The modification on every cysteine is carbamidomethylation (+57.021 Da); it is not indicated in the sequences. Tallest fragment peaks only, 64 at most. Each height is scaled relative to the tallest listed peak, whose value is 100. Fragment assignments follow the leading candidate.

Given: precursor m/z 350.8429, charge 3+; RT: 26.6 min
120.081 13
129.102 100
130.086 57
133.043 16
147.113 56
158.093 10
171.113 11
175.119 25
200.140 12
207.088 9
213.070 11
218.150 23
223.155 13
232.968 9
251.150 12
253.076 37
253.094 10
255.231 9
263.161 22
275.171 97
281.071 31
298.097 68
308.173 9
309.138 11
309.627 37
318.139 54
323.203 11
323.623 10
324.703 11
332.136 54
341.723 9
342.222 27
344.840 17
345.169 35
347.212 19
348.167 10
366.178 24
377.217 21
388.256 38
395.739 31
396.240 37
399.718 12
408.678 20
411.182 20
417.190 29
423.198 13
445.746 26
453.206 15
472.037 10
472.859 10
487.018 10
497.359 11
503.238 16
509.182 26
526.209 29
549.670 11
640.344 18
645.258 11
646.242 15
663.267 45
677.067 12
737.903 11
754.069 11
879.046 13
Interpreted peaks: {"147.113": "y1 +K", "218.150": "y2 +A", "275.171": "y3 +G", "388.256": "y4 +L", "263.161": "y5^2+ +H", "640.344": "y6 +D", "377.217": "y7^2+ +L", "445.746": "y8^2+ +H", "298.097": "b2 +CH", "411.182": "b3 +L", "526.209": "b4 +D", "663.267": "b5 +H", "332.136": "b5^2+", "417.190": "b7^2+ +LG", "129.102": "y1-H2O", "130.086": "y1-NH3", "200.140": "y2-H2O", "645.258": "b5-H2O", "133.043": "a1", "344.840": "p-H2O^3+", "345.169": "p-NH3^3+", "171.113": "internal LG", "223.155": "internal HL-CO", "251.150": "internal HL", "253.094": "internal DH", "308.173": "internal HLG", "366.178": "internal HLD", "423.198": "internal DHLG", "503.238": "internal HLDH"}
Match: CHLDHLGAK
ID confidence: 99%
Modifications: only the fixed ones
Error: -0.7 ppm
Share of listed intensity explained: 60%
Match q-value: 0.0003
Source protein: Adenosylhomocysteinase (SAH1, P83783)
Taxon: Candida albicans
Observed mass: 1049.507 Da
Stretches of unproven order: none

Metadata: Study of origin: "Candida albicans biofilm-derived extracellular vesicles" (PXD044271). Taxonomy: Candida albicans. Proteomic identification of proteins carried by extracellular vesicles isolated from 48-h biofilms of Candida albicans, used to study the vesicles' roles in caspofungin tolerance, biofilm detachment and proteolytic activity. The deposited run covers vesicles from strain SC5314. The sample: strain: SC5314; material: biofilm-derived extracellular vesicles; medium: RPMI 1640 with HEPES; time: 48 h biofilm growth. Peptides were produced with trypsin as the protease. The mass spectrometer used for acquisition was Q Exactive HF.